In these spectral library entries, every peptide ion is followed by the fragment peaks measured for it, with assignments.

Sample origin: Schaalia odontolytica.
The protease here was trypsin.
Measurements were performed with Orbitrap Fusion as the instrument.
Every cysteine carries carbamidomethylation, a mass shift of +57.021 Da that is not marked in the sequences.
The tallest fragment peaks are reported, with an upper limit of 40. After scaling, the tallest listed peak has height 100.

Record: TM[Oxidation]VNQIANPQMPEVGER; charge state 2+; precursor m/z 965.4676
175.118 = 9 = y(1)
229.154 = 16
249.090 = 9 = b(2)
346.124 = 13
361.181 = 13 = y(3)
410.241 = 8
459.209 = 11
480.281 = 23
488.245 = 10
515.331 = 33
574.250 = 8
589.302 = 8
603.291 = 22
628.310 = 8
686.344 = 77 = y(6)
703.334 = 8 = b(6)
720.352 = 10
733.358 = 25
737.307 = 15
796.380 = 18
817.387 = 17 = y(7)
833.382 = 10
836.394 = 8
848.451 = 15
868.435 = 9
901.439 = 10
947.447 = 34
972.493 = 9
994.486 = 19
1042.497 = 100 = y(9)
1058.492 = 66
1108.522 = 12
1156.540 = 38 = y(10)
1172.531 = 12
1179.579 = 20
1227.579 = 70 = y(11)
1243.577 = 39
1340.654 = 29 = y(12)
1344.526 = 9
1790.329 = 8
Chance of being right: 90%

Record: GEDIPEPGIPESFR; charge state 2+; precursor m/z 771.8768
156.076 = 1
187.071 = 4 = b(2)
199.108 = 3 = int PE-CO
201.123 = 4
227.103 = 5 = int PE
269.160 = 1
302.098 = 22 = b(3)
309.154 = 1
387.186 = 8 = a(4)
409.220 = 1 = y(3)
415.181 = 2 = b(4)
435.742 = 2
486.236 = 2
493.255 = 1
535.323 = 2
581.312 = 1
599.323 = 2
635.314 = 23 = y(5)
638.319 = 1
639.310 = 5
644.338 = 1
805.415 = 2 = y(7)
870.476 = 2
902.473 = 72 = y(8)
908.443 = 1 = b(9)
987.514 = 2
1031.509 = 4 = y(9)
1032.527 = 1
1111.540 = 1 = y(10)-NH3
1128.567 = 100 = y(10)
Chance of being right: 99%

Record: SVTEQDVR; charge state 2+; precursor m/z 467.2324
159.113 = 36 = a(2)
175.119 = 3 = y(1)
187.108 = 8 = b(2)
203.102 = 4 = int TE-CO
213.087 = 1 = int TE-H2O
231.097 = 3 = int TE
274.187 = 19 = y(2)
288.155 = 1 = b(3)
389.213 = 3 = y(3)
474.182 = 2 = int TEQD
476.271 = 1
500.247 = 3 = y(4)-NH3
517.273 = 19 = y(4)
533.256 = 2
590.324 = 1
628.304 = 1 = y(5)-H2O
632.325 = 2
646.315 = 18 = y(5)
661.363 = 2
703.336 = 3
729.351 = 2 = y(6)-H2O
730.342 = 3 = y(6)-NH3
734.356 = 2
747.363 = 100 = y(6)
757.348 = 2
758.420 = 1
761.367 = 3
915.439 = 4
915.450 = 2
Chance of being right: 90%